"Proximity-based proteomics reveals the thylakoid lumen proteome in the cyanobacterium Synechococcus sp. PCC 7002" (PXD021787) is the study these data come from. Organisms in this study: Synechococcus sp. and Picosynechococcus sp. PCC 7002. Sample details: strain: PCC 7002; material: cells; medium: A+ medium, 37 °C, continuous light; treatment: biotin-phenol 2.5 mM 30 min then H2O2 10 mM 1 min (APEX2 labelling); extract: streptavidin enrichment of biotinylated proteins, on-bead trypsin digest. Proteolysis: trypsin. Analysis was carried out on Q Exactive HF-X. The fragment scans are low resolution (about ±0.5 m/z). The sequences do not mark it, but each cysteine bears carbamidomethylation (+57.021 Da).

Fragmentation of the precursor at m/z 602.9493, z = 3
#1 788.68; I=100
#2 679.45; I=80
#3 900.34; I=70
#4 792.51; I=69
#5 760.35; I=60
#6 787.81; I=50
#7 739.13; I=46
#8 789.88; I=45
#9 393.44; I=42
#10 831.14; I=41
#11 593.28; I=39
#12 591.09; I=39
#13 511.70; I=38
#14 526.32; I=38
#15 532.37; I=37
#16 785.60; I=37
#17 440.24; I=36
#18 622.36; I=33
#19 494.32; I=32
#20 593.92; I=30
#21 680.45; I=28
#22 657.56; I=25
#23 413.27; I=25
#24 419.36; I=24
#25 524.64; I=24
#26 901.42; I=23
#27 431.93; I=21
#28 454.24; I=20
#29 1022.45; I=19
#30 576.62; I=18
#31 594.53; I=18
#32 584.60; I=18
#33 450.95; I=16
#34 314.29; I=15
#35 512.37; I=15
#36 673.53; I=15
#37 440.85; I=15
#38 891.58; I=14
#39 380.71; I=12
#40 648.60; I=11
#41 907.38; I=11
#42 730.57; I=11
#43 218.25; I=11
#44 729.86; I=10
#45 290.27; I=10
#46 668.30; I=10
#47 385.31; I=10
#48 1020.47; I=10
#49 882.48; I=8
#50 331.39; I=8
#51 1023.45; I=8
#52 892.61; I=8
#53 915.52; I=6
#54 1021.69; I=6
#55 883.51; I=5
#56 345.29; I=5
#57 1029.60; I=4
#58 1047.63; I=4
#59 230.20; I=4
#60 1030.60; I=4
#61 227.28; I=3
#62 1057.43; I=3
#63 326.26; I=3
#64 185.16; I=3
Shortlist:
1. KSEWNDFDYQYIAK (very high, 99%)
PTMs: none
Elemental formula: C84H115N19O26
Bonds covered: 9 of 13
Observed mass: 1805.826 Da
Fragment assignments: y2 (218.25); y3-NH3 or b5-H2O^2+ (314.29); y3 (331.39); b3 (345.29); b6^2+ (380.71); y6^2+ (393.44); y7^2+ (450.95); b7^2+ (454.24); y4 (494.32); b8^2+ (511.70); y8^2+ (524.64); b9^2+ (593.28); y5 (622.36); b10^2+ (657.56); b11-H2O^2+ (729.86); b11^2+ (739.13); b6 (760.35); y6 (785.60); b13^2+ (831.14); y7-H2O (882.48); y7-H2O isotope (883.51); y7 (900.34); y7 isotope (901.42); b7 (907.38); b8 (1022.45); b8 isotope (1023.45); y8-H2O (1029.60); y8 (1047.63)